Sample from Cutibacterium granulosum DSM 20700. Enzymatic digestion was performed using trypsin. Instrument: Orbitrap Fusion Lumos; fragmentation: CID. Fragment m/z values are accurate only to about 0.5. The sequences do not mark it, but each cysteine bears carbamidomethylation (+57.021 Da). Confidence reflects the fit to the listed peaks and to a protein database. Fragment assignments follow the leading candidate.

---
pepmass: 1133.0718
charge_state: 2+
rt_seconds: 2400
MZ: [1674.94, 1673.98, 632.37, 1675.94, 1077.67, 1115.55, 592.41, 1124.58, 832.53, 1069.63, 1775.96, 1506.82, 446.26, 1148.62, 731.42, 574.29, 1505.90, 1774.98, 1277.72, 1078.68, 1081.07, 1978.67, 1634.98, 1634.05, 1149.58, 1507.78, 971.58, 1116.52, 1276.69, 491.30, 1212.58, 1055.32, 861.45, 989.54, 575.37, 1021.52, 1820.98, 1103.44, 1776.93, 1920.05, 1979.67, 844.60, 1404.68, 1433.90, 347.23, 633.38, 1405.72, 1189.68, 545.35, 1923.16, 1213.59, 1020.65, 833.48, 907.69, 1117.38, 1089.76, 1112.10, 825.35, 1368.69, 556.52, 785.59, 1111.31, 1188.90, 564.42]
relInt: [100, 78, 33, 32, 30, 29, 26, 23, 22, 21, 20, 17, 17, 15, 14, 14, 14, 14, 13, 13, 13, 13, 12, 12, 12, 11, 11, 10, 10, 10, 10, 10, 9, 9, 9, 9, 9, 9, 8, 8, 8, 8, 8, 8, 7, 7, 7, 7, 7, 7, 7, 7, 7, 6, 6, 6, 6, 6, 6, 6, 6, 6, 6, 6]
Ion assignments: y3+ at 347.23 | y4+ at 446.26 | b5+ at 491.30 | y5+ at 545.35 | a6+ at 564.42 | b6-H2O+ at 574.29 | b6+ at 592.41 | y6+ at 632.37 | y6+ 13C at 633.38 | y7+ at 731.42 | y8+ at 832.53 | b9-NH3+ at 844.60 | b9+ at 861.45 | b10-H2O+ at 971.58 | b10+ at 989.54 | y10+ at 1020.65 | y11+ at 1077.67 | y11+ 13C at 1078.68 | a11+ at 1089.76 | y12+ at 1148.62 | y12+ 13C at 1149.58 | b12+ at 1188.90 | y13+ at 1276.69 | y14+ at 1404.68 | b15+ at 1433.90 | y15+ at 1505.90 | a16+ at 1506.82 | b17+ at 1634.05 | b17+ 13C at 1634.98 | y17+ at 1673.98 | y17+ 13C at 1674.94 | y18+ at 1774.98
Peptide: KGSAFTPATQQAGGMTVSVVGDR
Conf.: confident
PTMs: none
Chemical formula: C95H157N29O33S
Calculated mass: 2264.1219 Da
Mass error: +3.1 ppm
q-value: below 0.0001
Observed mass: 2264.129 Da
Order taken from the database: K1-F5, P7-A8, G14-M15, G21-R23